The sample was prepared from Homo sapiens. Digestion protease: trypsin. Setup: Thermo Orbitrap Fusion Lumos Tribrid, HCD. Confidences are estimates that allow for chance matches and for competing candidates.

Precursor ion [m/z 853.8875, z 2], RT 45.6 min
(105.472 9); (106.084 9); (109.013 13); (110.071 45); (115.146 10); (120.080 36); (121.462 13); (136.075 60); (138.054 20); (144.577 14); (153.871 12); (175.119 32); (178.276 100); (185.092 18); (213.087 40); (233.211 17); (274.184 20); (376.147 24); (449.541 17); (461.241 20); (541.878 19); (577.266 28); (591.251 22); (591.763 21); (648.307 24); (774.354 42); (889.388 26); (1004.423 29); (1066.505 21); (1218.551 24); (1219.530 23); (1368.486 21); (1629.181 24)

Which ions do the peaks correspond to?
175.119 = y1, 774.354 = y5, 889.388 = y6, 1004.423 = y7, 1218.551 = y9, 376.147 = b3, 136.075 = imm Y

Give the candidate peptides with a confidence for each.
{"YPDLTIDDSYWYR": "99%"}